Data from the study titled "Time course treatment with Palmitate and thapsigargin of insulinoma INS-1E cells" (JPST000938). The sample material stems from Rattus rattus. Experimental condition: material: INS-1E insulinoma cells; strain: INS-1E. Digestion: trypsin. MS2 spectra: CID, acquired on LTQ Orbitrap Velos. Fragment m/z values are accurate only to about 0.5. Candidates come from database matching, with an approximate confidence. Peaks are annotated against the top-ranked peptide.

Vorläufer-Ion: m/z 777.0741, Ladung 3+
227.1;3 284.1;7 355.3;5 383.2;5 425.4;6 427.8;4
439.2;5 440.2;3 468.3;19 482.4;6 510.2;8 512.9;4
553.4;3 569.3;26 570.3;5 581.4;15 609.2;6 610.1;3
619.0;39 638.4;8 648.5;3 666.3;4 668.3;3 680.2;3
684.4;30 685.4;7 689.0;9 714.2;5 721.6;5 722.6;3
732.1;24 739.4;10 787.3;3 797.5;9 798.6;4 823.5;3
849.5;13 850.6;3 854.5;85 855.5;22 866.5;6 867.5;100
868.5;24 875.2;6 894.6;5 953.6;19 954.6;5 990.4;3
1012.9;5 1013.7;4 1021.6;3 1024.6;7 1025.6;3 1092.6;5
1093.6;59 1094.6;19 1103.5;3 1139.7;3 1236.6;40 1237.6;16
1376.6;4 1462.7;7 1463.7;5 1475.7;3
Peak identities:
- 867.5: b5
- 854.5: y8
- 1093.6: b7
- 1236.6: y12
- 619.0: y12²⁺
- 684.4: y6
- 569.3: y5
- 732.1: y14²⁺
- 868.5: b5 iso1
- 855.5: y8 iso1
- 468.3: b1
- 953.6: y9
- 1094.6: b7 iso1
- 1237.6: y12 iso1
- 581.4: b2
- 849.5: b5-H2O
- 739.4: b4
- 797.5: y7
- 689.0: b10²⁺
- 638.4: b3
- 685.4: y6 iso1
- 1024.6: y10
- 1462.7: y14
- 482.4: y4
- 425.4: y3
- 954.6: y9 iso1
- 1463.7: y14 iso1
- 1376.6: b10
- 512.9: y10²⁺
- 427.8: y8²⁺
- 666.3: y6-H2O
- 798.6: y7 iso1
- 823.5: b13²⁺
- 850.6: b5-H2O iso1
- 1025.6: y10 iso1
- 1021.6: b17²⁺
- 1139.7: y11
- 553.4: a2
- 1475.7: b11
Ranked matches:
1. (itraq8)-YLGTQPEPDAVGLDSGHIR [very strong]
Chemical formula: C95[13C]7H161N28[15N]O33
Error: -0.5 ppm
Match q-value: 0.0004
Source protein: Thiosulfate sulfurtransferase (Tst, P24329)
Precursor neutral mass: 2328.200 Da